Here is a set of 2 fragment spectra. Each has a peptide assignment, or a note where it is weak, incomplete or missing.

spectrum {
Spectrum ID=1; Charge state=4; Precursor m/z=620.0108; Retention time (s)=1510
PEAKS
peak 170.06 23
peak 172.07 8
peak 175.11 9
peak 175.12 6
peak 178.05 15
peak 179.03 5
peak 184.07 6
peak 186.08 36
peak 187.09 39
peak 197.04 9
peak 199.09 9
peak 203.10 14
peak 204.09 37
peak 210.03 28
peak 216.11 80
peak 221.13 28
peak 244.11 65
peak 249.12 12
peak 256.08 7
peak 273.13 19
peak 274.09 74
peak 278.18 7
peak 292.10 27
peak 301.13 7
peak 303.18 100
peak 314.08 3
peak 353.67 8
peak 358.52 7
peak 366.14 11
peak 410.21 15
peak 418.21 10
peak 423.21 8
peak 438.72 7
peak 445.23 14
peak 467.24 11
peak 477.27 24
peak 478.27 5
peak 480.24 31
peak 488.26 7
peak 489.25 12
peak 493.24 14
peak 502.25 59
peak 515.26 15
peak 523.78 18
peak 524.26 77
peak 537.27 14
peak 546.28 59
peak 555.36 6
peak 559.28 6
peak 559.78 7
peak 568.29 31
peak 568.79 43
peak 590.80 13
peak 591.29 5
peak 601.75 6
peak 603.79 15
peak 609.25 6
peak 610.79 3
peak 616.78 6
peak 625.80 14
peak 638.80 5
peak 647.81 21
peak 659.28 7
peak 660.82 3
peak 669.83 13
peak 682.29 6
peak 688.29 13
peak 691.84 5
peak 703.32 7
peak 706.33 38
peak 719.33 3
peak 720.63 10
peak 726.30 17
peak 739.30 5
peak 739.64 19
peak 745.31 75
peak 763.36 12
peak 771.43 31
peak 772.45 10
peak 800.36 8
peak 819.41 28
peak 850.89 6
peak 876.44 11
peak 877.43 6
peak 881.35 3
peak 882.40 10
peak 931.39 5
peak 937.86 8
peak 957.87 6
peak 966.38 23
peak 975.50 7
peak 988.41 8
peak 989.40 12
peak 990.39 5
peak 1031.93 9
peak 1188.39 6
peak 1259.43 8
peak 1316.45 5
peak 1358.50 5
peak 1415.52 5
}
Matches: {"GWGNSDC(cam)TH(cam)DEDAGVIC(cam)KDQR": "more likely than not, 80%"}
Annotated peaks: 175.12 y1, 216.11 a2, 244.11 b2, 273.13 a3, 301.13 b3, 303.18 y2, 353.67 y5^2, 410.21 y6^2, 418.21 y3, 488.26 y8^2, 515.26 y9-NH3^2, 523.78 y9^2, 659.28 y16^3, 688.29 y17^3, 703.32 y12^2, 706.33 y5, 726.30 y18^3, 745.31 y19^3, 800.36 y13^2, 819.41 y6, 850.89 y14^2, 957.87 b17-NH3^2, 966.38 b17^2, 975.50 y8, 988.41 y16^2, 1031.93 y17^2, 1316.45 b11

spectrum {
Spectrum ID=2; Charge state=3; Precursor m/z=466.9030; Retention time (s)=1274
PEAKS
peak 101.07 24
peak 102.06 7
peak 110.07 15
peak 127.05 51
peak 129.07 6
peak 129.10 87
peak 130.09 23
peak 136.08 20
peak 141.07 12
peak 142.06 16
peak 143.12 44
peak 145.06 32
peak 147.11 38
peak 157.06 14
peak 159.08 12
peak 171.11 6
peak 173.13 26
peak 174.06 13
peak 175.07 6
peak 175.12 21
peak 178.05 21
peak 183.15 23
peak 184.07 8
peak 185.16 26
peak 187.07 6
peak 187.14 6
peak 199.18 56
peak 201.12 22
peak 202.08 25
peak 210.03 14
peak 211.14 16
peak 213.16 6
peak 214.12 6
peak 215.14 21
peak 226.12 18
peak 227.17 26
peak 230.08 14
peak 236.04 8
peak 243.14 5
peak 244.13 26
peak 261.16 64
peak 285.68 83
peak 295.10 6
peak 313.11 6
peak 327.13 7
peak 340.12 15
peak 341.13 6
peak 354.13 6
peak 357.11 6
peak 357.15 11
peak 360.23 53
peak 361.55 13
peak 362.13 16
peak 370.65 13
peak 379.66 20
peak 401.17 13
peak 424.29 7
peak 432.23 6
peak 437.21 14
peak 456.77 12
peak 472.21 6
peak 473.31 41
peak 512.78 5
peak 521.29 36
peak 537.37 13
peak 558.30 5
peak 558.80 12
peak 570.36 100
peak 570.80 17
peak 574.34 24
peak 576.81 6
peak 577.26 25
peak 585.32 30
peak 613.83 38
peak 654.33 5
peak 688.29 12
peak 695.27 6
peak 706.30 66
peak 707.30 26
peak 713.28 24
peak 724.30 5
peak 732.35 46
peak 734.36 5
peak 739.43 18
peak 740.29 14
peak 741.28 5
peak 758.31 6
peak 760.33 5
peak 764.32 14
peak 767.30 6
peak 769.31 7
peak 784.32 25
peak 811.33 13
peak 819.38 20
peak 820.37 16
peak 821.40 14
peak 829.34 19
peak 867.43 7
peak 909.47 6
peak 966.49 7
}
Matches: {"(cam)-DGQERDAPIVNK": "more likely than not, 70%", "D(cam)GQERDAPIVNK": "less likely, 20%"}
Species: Homo sapiens
Annotated peaks (first sequence): 101.07 imm. Q, 102.06 imm. E, 129.10 y1-H2O, 130.09 y1-NH3, 145.06 a1, 147.11 y1, 202.08 a2, 230.08 b2, 244.13 y2-NH3, 261.16 y2, 285.68 y5^2, 360.23 y3, 370.65 b6-H2O^2, 379.66 b6^2, 401.17 internal ERD, 456.77 y8^2, 472.21 internal ERDA, 473.31 y4, 512.78 y9-NH3^2, 521.29 y9^2, 570.36 y5, 576.81 y10-NH3^2, 585.32 y10^2, 613.83 y11^2, 740.29 b6-H2O, 741.28 b6-NH3, 758.31 b6, 811.33 b7-H2O, 829.34 b7

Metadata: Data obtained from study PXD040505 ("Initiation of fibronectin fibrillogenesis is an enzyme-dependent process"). The biological source of the sample is Homo sapiens. Peptides were produced with trypsin as the protease. Fragmentation used: HCD.